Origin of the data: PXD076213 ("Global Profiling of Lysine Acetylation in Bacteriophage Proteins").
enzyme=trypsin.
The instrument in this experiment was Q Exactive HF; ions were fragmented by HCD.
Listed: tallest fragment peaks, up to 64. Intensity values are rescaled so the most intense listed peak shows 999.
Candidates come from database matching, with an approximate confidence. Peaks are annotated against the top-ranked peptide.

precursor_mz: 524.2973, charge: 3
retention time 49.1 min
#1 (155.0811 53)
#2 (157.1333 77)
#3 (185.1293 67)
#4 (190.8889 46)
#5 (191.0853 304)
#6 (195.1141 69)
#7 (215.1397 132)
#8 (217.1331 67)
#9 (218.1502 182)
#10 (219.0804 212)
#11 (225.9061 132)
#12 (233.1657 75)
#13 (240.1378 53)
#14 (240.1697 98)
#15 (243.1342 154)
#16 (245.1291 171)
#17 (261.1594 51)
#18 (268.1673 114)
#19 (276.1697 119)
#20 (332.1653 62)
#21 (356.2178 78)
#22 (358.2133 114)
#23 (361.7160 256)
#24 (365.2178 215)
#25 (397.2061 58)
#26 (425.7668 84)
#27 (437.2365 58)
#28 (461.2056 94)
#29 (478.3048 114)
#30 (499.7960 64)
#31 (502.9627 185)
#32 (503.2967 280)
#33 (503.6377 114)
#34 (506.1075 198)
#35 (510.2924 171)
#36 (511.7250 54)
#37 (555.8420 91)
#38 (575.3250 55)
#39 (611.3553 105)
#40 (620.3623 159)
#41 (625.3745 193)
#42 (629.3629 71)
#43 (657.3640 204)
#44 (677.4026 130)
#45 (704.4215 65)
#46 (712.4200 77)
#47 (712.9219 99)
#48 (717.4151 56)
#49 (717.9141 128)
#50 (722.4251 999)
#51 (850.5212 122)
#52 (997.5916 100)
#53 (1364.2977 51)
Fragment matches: b2-64 = 155.0811, internal AL-28 = 157.1333, internal AL = 185.1293, a2 = 191.0853, internal LE-28 = 215.1397, internal PF-28 = 217.1331, y2 = 218.1502, b2 = 219.0804, internal LF-28 = 233.1657, internal LE = 243.1342, internal PF = 245.1291, internal LF = 261.1594, b3-64 = 268.1673, internal FK = 276.1697, b3 = 332.1653, internal LEL = 356.2178, internal PFI = 358.2133, y6^2+ = 361.7160, y3 = 365.2178, b4-64 = 397.2061, y7^2+ = 425.7668, b4 = 461.2056, y4 = 478.3048, precursor-64^3+ = 502.9627, precursor-64^3+ isotope = 503.2967, b5-64 = 510.2924, y9^2+ = 555.8420, y10-18^2+ = 611.3553, y10^2+ = 620.3623, y5 = 625.3745, b6-64 = 657.3640, y12^2+ = 712.4200, y12^2+ isotope = 712.9219, y6 = 722.4251, y7 = 850.5212, y8 = 997.5916
Peptide: M[+15.9949]ALELFKPFIFAK, probability 99%
Calculated monoisotopic mass: 1569.8629 Da
Bond coverage: 11 of 12
Measured neutral mass: 1569.870 Da
Order taken from the database: A12-K13